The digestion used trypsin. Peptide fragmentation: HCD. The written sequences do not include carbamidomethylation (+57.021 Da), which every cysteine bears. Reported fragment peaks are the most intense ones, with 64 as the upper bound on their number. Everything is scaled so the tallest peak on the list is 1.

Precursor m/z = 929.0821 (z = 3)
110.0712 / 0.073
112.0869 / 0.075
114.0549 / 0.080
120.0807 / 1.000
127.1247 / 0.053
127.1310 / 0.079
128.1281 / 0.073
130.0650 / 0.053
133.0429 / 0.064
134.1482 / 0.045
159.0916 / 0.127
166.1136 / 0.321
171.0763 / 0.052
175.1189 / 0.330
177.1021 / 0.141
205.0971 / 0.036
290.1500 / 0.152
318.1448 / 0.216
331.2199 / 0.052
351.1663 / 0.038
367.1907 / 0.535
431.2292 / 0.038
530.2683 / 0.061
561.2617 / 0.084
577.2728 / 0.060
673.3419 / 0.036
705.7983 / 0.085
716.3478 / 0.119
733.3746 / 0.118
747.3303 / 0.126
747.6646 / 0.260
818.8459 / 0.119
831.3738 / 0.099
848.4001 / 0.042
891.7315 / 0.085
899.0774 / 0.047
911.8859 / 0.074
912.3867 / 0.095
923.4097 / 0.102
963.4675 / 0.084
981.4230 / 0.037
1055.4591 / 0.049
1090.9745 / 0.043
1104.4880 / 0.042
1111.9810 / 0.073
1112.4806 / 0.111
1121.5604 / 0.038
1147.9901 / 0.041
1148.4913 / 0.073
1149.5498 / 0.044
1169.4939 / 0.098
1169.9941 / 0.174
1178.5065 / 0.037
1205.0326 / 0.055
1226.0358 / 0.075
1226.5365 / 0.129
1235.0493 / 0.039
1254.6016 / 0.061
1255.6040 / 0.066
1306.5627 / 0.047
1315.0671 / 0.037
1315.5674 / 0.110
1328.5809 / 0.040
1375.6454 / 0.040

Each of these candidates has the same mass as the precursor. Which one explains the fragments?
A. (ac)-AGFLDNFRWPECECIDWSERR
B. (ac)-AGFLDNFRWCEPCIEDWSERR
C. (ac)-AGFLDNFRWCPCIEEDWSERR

The answer is A.

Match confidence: near certain
Peak assignments:
112.09 immonium R-NH3
114.05 b1
120.08 immonium F
133.04 immonium C(cam)
159.09 immonium W
166.11 y2++
171.08 b2
175.12 y1
177.10 internal GF-CO
205.10 internal GF
290.15 a3
318.14 b3
331.22 y2
367.19 y5++
431.23 b4
530.27 y4-NH3
561.26 y8++
705.80 y10++
716.35 y5-NH3
733.37 y5
818.85 y12++
831.37 y6-NH3
848.40 y6
911.89 y13++
912.39 y13++ isotope
923.41 p-NH3+++
963.47 b8
981.42 y14-NH3++
1104.49 y8-NH3
1111.98 y16-NH3++
1112.48 y16-NH3++ isotope
1121.56 a9
1149.55 b9
1169.49 y17-NH3++
1169.99 y17-NH3++ isotope
1226.04 y18-NH3++
1226.54 y18-NH3++ isotope
1375.65 b11